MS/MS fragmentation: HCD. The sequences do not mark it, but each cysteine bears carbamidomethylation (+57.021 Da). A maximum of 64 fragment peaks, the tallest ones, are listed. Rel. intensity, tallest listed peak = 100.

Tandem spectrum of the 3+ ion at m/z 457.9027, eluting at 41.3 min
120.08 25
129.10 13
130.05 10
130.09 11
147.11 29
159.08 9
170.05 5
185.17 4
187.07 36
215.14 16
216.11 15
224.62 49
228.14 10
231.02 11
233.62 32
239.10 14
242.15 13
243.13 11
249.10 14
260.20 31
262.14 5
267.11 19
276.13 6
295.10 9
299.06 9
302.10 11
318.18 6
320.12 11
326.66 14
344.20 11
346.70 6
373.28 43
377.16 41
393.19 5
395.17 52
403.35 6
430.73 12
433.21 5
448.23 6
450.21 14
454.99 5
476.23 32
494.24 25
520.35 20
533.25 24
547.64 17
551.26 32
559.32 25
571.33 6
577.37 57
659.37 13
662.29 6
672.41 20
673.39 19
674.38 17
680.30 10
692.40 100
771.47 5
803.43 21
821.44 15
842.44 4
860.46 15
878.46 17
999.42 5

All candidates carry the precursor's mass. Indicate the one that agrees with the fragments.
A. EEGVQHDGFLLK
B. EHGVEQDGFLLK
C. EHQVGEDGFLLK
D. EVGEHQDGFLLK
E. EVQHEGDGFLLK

Final answer: C, EHQVGEDGFLLK.

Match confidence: high, 99%
Ion assignments:
- imm F, 120.08
- y(1)-H2O, 129.10
- y(1)-NH3, 130.09
- y(1), 147.11
- int GE-CO, 159.08
- int GE, 187.07
- int QV, 228.14
- b(2)-H2O, 249.10
- y(2), 260.20
- b(2), 267.11
- b(5)^2, 276.13
- int GED, 302.10
- int GFL, 318.18
- int DGF, 320.12
- y(6)^2, 346.70
- y(3), 373.28
- b(3)-H2O, 377.16
- b(3), 395.17
- y(8)-H2O^2, 430.73
- int DGFL, 433.21
- b(4)-H2O, 476.23
- b(4), 494.24
- y(4), 520.35
- b(5)-H2O, 533.25
- b(5), 551.26
- y(5), 577.37
- b(6)-H2O, 662.29
- b(6), 680.30
- y(6), 692.40
- y(7)-H2O, 803.43
- y(7), 821.44
- y(8)-H2O, 860.46
- y(8), 878.46
- b(9), 999.42